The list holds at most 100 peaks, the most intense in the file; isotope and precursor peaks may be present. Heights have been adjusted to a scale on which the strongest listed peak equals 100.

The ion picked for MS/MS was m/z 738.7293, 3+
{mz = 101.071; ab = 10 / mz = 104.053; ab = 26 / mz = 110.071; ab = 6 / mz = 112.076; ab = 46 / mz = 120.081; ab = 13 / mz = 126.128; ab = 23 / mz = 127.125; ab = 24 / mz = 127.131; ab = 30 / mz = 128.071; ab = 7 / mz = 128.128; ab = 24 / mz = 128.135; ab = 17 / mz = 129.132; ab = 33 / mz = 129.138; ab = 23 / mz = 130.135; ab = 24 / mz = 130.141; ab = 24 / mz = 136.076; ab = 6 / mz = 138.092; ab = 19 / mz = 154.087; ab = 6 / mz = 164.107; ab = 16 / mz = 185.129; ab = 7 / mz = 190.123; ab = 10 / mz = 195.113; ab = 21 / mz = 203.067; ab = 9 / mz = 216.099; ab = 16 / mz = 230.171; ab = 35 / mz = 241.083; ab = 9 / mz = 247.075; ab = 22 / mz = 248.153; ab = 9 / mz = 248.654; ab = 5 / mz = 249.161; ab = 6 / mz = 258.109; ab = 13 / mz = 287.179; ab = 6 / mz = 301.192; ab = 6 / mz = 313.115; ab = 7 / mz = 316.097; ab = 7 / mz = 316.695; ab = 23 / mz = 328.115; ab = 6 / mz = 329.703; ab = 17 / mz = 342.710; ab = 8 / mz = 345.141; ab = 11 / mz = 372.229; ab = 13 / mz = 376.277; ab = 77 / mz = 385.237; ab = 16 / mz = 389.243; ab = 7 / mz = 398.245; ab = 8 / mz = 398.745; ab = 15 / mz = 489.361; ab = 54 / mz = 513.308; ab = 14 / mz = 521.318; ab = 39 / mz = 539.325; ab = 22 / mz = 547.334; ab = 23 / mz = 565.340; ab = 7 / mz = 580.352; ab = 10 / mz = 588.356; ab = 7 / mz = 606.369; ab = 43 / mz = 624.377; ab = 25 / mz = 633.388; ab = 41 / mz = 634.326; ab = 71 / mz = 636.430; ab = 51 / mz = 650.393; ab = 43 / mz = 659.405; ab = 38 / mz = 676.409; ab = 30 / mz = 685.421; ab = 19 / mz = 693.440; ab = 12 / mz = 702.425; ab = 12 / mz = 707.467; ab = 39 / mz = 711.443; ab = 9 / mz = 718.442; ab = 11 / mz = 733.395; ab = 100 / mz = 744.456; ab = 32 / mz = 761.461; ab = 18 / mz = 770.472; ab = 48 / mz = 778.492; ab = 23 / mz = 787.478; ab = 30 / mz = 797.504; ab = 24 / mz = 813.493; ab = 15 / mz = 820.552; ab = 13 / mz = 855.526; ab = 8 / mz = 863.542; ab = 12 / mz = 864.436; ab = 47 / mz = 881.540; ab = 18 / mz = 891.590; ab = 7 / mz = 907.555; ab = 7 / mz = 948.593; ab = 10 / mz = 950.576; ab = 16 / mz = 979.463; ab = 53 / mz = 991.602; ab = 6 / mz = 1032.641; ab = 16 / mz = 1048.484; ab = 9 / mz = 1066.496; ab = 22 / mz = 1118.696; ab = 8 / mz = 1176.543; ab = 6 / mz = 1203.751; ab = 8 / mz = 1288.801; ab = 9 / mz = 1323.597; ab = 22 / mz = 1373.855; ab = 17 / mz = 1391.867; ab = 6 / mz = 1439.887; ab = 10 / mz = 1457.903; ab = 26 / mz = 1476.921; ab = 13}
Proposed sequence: [+229.1629]-TSTDVMDSQEALAFLK[+229.1629]
How sure: 99%
Modifications: a TMT 6/10/11-plex tag on the N-terminus and a TMT 6/10/11-plex tag on K16
Formula: C91[13C]8H162N20[15N]2O32S
Calculated mass: 2213.1655 Da
Precursor error: +0.2 ppm
Intensity explained: 43%
Stretches of unproven order: T1-D4, Q9-E10
Fragment ions: 101.071 [Q immonium], 104.053 [M immonium], 120.081 [F immonium], 126.128 [reporter ion], 127.125 [reporter ion], 127.131 [reporter ion], 128.128 [reporter ion], 128.135 [reporter ion], 129.132 [reporter ion], 129.138 [reporter ion], 130.135 [reporter ion], 130.141 [reporter ion], 230.171 [intact tag], 345.141 [int(SQE)], 376.277 [y1], 489.361 [y2], 634.326 [b4], 636.430 [y3], 707.467 [y4], 733.395 [b5], 820.552 [y5], 864.436 [b6], 891.590 [y6], 979.463 [b7], 1048.484 [b8-18], 1066.496 [b8], 1176.543 [b9-18], 1323.597 [b10]

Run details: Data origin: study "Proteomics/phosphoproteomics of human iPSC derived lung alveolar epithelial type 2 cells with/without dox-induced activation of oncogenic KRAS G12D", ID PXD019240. The specimen is from Homo sapiens. Experimental condition: strain: iPSC line with NKX2-1 GFP and SFTPC tdTomato reporters; material: iPSC-derived alveolar epithelial type 2 cells; genotype: doxycycline-inducible KRAS G12D in AAVS1; extract: whole proteome; tmt mix: doxycycline vs vehicle. The protease used was trypsin. The mass spectrometer used for acquisition was Q Exactive HF-X. Fragment m/z values are singly charged equivalents where a charge could be assigned, and as recorded otherwise.